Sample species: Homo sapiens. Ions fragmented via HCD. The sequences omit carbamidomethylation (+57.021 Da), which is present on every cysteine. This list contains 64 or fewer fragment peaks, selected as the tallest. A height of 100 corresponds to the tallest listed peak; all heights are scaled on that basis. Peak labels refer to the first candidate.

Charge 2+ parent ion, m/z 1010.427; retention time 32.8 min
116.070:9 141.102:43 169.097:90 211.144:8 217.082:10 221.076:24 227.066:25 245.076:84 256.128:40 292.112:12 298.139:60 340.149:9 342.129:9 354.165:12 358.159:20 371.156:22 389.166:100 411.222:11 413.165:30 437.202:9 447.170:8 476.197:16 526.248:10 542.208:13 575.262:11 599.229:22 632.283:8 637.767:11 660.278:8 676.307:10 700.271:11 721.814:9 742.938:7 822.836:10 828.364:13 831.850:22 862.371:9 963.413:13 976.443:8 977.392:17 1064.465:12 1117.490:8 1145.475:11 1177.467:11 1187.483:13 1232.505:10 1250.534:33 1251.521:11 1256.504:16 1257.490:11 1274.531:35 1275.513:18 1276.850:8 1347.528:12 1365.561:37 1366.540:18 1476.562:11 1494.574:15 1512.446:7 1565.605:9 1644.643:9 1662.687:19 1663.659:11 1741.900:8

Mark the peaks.
internal PA-CO: 141.102
internal PA: 169.097
internal LP: 211.144
a2: 217.082
y2: 221.076
b2-H2O: 227.066
b2: 245.076
internal SPA: 256.128
y3: 292.112
internal PAE: 298.139
b3-H2O: 340.149
b3: 358.159
y4-H2O: 371.156
y4: 389.166
internal LPAE: 411.222
internal PAEN(+0.98): 413.165
b4-H2O: 437.202
internal TEES: 447.170
y5: 476.197
b5: 526.248
internal PAEN(+0.98)GE: 599.229
y16-H2O 2+: 822.836
y16 2+: 831.850
y10: 1064.465
y12: 1250.534
y13: 1365.561
y16: 1662.687

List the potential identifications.
EDLPAEN(+0.98)GETKTEESPASD
P(correct): 99%